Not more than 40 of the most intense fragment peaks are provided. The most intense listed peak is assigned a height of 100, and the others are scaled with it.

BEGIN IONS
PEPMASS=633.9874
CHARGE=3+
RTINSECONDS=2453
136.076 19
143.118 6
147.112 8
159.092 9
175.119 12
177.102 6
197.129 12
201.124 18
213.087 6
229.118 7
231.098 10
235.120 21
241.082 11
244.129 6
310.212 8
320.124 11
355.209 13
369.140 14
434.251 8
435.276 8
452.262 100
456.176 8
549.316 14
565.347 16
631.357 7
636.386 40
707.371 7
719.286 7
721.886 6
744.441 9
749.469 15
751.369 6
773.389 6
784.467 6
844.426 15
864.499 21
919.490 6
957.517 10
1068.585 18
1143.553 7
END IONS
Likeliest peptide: EEQSSTGLGFDIAIPHAK
Chance of being right: 99%
Modified residues: none
Elemental formula: C83H130N22O29
Monoisotopic mass: 1898.9374 Da
Mass error: +1.6 ppm
Matched intensity: 65%
Cleavages seen: 9 of 17
Protein: PTS system fructose-specific EIIABC component (fruA, B0MEG1)
Taxon: Anaerostipes caccae
Marked peaks:
m/z 147.112: y1
m/z 201.124: y2-NH3
m/z 229.118: int. DI
m/z 231.098: a2
m/z 235.120: int. PH
m/z 241.082: b2-H2O
m/z 320.124: int. GFD
m/z 355.209: y3
m/z 369.140: b3-H2O
m/z 434.251: y4-H2O
m/z 452.262: y4
m/z 456.176: b4-H2O
m/z 565.347: y5
m/z 636.386: y6
m/z 719.286: b7
m/z 749.469: y7
m/z 864.499: y8
m/z 1068.585: y10

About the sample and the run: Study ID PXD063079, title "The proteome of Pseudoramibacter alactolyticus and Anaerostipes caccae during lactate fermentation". Organisms in this study: Anaerostipes caccae and Pseudoramibacter alactolyticus. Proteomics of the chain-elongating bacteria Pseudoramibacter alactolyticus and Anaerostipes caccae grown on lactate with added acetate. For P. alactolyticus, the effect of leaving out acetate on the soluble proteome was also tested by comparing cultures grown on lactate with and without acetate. Experimental condition: material: cells; time: mid-exponential phase. The proteins had been digested by trypsin. The mass spectrometer used was Q Exactive, with HCD as the fragmentation method.